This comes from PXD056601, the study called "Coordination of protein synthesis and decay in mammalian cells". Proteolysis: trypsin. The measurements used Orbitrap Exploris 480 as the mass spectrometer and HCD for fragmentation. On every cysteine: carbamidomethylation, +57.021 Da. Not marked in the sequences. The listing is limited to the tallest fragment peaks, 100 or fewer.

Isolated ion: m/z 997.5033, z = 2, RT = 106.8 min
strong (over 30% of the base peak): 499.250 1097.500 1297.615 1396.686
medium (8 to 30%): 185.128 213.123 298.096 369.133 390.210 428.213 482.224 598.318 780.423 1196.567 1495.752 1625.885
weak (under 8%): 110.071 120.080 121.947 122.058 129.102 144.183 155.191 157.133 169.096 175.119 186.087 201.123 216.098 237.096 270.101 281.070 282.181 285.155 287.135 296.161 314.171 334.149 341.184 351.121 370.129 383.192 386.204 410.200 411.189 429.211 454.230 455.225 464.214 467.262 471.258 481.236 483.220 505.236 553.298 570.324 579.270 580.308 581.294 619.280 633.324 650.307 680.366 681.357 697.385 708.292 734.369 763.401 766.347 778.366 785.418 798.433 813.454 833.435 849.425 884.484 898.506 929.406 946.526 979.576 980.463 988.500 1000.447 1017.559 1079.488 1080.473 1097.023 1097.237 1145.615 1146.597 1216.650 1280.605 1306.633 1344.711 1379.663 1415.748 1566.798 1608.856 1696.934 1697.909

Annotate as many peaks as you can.
m/z 175.12: y1 +R
m/z 633.32: y5
m/z 734.37: y6 +T
m/z 833.44: y7 +V
m/z 946.53: y8 +L
m/z 1017.56: y9 +A
m/z 1145.62: y10 +Q
m/z 1216.65: y11 +A
m/z 1344.71: y12 +Q
m/z 1415.75: y13 +A
m/z 1625.89: y15 +PL
m/z 813.45: y15^2
m/z 1696.93: y16 +A
m/z 298.10: b2 +CH
m/z 369.13: b3 +A
m/z 579.27: b5 +PL
m/z 650.31: b6 +A
m/z 778.37: b7 +Q
m/z 581.29: b11^2
m/z 681.36: b13^2 +VT
m/z 287.14: y2-NH3
m/z 1608.86: y15-NH3
m/z 351.12: b3-H2O
m/z 270.10: a2
m/z 988.50: prec-H2O^2
m/z 282.18: APL internal
m/z 110.07: immonium H

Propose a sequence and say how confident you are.
CHAPLAQAQALVTSELER - 0.90

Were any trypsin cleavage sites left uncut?
No.

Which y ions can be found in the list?
y1, y5, y6, y7, y8, y9, y10, y11, y12, y13, y15 and y16.

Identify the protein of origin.
Protein FAM136A (Fam136a, Q9CR98), residues 57 to 74.